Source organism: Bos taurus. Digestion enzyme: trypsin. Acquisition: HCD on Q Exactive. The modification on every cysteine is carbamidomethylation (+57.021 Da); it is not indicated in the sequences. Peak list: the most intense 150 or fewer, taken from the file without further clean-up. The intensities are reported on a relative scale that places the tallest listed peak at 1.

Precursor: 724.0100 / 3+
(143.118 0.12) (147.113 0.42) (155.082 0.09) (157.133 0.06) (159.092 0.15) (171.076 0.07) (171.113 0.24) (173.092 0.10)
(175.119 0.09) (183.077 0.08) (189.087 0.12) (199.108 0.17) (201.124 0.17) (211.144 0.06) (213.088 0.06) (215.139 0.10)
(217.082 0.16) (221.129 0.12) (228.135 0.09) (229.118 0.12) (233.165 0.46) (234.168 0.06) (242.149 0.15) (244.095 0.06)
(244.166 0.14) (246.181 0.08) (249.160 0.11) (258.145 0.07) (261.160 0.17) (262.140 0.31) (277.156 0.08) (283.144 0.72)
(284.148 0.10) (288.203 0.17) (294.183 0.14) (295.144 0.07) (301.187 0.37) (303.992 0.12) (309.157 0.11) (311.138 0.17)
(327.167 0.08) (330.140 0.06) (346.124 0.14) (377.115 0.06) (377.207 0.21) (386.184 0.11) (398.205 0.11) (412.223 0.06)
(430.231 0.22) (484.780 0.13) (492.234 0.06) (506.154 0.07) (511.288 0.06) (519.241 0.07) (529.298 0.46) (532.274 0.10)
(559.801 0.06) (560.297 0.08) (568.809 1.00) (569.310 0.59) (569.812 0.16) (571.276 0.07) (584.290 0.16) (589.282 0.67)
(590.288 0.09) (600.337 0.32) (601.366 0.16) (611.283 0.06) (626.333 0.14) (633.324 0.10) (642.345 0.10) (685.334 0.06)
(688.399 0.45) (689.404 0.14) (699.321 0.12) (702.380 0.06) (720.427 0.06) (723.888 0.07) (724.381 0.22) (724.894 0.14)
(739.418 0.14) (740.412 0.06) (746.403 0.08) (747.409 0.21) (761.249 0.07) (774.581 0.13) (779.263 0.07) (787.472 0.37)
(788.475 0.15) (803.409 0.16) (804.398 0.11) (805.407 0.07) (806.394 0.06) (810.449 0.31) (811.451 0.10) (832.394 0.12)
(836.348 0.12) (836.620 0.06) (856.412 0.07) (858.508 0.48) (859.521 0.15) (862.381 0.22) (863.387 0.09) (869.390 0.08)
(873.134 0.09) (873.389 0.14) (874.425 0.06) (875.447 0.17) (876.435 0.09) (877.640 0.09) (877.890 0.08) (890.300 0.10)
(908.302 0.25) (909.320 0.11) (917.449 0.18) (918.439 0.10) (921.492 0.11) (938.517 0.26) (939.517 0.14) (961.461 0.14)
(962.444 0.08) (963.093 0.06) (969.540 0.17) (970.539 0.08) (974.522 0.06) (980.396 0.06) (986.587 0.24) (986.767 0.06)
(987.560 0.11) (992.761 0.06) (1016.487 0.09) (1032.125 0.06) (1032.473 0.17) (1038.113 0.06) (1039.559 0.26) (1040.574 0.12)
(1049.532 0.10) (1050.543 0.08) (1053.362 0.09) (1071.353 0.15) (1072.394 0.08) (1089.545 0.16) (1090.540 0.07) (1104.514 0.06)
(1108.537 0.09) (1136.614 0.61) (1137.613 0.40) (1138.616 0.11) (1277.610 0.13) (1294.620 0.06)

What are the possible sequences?
CTDESWEYLQAVSNQLVK
Match confidence: firm

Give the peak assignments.
y8 858.508, y6 688.399, y1 147.113, y7 787.472, y5²⁺ 301.187, b7 908.302, y9-NH3 969.540, y5 601.366, y7 13C 788.475, imm(W) 159.092, y6 13C 689.404, y4²⁺ 244.166, y9-H2O²⁺ 484.780, b7-H2O 890.300, b8-H2O 1053.362, y9-NH3 13C 970.539, y2 246.181, b6 779.263, b6-H2O 761.249, b4 506.154, b3 377.115

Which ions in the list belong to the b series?
b3, b4, b6 and b7.

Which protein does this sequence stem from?
Ovarian and testicular apolipoprotein N (ApoN, Q68RU0), residues 200 to 217.